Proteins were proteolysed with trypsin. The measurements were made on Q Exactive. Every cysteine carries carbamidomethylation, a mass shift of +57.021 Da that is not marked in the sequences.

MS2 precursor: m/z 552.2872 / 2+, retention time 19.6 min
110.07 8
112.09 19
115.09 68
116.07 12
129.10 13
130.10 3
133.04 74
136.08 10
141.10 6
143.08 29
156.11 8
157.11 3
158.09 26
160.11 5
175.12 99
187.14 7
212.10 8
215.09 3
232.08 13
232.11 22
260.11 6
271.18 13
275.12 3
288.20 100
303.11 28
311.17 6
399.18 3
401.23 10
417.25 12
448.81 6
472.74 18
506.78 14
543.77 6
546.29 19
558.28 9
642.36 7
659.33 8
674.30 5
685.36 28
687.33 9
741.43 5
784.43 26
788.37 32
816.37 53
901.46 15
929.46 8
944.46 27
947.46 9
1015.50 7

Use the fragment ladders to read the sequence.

In neutral form, the 2+ precursor at m/z 552.2872 has a mass of 1102.560 Da.

We read the y series from the C-terminus, starting from water plus a proton (19.018):
y1 175.12: +156.10 = R
y2 288.20: +113.08 = L/I
y3 417.25: +129.05 = E
y4 546.29: +129.04 = E
How far from the last y ion to MH+? 557.28 = an unread stretch

b ladder as read from the N-terminus, with a proton (1.007) as the base:
b2 143.08: +142.07 = a gap consistent with A + A
b3 303.11: +160.03 = C(+57.02)
b5 558.28: +255.17 = a gap that fits R + V (order open)
b6 687.33: +129.05 = E
b7 816.37: +129.04 = E
b8 929.46: +113.09 = L/I
From the last b ion to the whole peptide (MH+ - H2O): 156.10 = R

These steps get as far as [142.07 Da]C[255.17 Da]EELR, leaving the gaps open. Any L could be I.

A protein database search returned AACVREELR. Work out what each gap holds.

AA weighs 142.074, for the gap of 142.07.
VR weighs 255.170, for the gap of 255.17.
The peptide's calculated mass is 1102.555 Da.

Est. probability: 99%
Explained peaks:
175.12 y1+
288.20 y2+
417.25 y3+
546.29 y4+
401.23 y6++
143.08 b2+
303.11 b3+
558.28 b5+
687.33 b6+
816.37 b7+
929.46 b8+
157.11 y1-H2O+
158.09 y1-NH3+
271.18 y2-NH3+
685.36 y5-NH3+
784.43 y6-NH3+
944.46 y7-NH3+
472.74 y7-NH3++
1015.50 y8-NH3+
115.09 a2+
275.12 a3+
659.33 a6+
788.37 a7+
901.46 a8+
543.77 p-NH3++
232.08 AC internal
232.11 CV-CO internal
260.11 CV internal
112.09 imm R-NH3
133.04 imm C(cam)